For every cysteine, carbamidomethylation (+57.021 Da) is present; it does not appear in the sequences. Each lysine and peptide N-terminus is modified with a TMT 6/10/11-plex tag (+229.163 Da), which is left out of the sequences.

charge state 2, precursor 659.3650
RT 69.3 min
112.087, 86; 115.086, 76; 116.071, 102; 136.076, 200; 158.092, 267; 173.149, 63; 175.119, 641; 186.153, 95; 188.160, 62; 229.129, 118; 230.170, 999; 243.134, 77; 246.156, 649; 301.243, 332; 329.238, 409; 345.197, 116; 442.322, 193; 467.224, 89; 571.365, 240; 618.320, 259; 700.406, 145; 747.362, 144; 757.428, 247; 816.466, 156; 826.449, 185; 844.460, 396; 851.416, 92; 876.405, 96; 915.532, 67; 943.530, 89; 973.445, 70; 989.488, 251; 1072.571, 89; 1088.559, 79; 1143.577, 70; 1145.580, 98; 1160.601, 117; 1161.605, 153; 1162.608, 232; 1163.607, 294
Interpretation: VLEEGSVEAR [near certain, 99%]
PTMs: only the fixed ones
Chemical formula: C53[13C]4H97N14[15N]O20
Monoisotopic mass: 1316.7139 Da
Mass error: +1.2 ppm
Backbone bonds with an ion: 9 of 9
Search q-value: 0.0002
Protein's organism: Homo sapiens
Precursor neutral mass: 1316.715 Da
Residues whose order the peaks leave open: none
Peak assignments: R-NH3 immonium = 112.087 | y1-NH3+ = 158.092 | y1+ = 175.119 | y2-NH3+ = 229.129 | intact tag = 230.170 | internal-LE = 243.134 | y2+ = 246.156 | a1+ = 301.243 | b1+ = 329.238 | b2+ = 442.322 | b3+ = 571.365 | y6+ = 618.320 | b4+ = 700.406 | y7+ = 747.362 | b5+ = 757.428 | a6+ = 816.466 | b6-H2O+ = 826.449 | b6+ = 844.460 | y8+ = 876.405 | a7+ = 915.532 | b7+ = 943.530 | y9+ = 989.488 | b8+ = 1072.571

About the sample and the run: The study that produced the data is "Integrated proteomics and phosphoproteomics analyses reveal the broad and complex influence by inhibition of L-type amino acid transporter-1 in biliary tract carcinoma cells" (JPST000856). The sample was sourced from Homo sapiens. Digested with trypsin. Instrument used: Q Exactive.